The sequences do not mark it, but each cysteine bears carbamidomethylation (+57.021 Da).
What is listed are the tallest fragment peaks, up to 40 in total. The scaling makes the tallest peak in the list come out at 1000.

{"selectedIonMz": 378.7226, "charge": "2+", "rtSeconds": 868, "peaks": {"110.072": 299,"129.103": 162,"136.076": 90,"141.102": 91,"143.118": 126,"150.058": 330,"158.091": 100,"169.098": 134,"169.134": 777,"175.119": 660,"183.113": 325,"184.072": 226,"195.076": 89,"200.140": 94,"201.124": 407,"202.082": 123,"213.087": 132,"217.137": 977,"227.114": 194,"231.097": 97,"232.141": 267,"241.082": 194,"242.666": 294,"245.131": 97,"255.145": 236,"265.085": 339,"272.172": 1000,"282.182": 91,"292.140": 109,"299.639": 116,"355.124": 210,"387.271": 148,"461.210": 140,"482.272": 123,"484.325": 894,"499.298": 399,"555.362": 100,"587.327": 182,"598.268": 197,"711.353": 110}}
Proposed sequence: GGSAPLVR
Assignment confidence: fairly confident
Modified residues: none; Chemical formula: C32H57N11O10; Calculated mass: 755.4290 Da; Precursor error: +2.2 ppm; Share of listed intensity explained: 25%
Explained peaks:
y1-NH3: 158.091
y1: 175.119
b3-H2O: 184.072
b3: 202.082
y4^2+: 242.666
internal APL: 282.182
y3: 387.271
y4: 484.325
y5: 555.362

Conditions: Sample from Moorella thermoacetica ATCC 39073. The sample: strain: ATCC 39073. Digestion enzyme: trypsin. Setup: Orbitrap Fusion Lumos, HCD.